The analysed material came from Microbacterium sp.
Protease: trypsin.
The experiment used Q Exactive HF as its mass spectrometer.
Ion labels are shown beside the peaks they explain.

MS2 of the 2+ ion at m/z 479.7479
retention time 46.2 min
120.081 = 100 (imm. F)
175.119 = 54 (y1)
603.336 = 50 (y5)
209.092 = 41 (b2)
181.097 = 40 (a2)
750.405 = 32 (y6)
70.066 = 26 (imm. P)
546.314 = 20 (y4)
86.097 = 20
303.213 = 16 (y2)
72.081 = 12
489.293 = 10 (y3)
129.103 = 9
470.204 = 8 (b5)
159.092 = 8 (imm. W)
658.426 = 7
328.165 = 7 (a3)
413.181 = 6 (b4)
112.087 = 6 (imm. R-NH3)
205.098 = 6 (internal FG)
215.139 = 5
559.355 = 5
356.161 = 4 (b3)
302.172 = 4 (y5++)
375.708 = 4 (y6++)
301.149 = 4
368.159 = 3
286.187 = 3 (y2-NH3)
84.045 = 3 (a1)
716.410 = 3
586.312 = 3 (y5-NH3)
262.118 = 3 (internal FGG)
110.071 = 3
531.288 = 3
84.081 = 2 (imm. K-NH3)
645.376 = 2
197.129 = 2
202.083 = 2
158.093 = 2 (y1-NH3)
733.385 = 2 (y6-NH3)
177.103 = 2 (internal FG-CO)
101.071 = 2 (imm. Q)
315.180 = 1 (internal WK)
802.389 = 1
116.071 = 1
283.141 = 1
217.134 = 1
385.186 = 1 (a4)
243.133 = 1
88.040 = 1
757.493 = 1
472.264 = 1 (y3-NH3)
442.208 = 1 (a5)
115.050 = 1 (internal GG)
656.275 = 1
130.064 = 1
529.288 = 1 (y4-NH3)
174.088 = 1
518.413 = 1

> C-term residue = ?
R, arginine.

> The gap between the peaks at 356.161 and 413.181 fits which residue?
The two peaks differ by 57.020; this matches glycine (G), residue mass 57.021.

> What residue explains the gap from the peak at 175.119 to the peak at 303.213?
Gap: 128.094 | Match: lysine (K) | Residue mass: 128.095

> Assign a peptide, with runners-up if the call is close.
(pyro)-QPFGGWKR
P(correct): 99%
Not ruled out: none found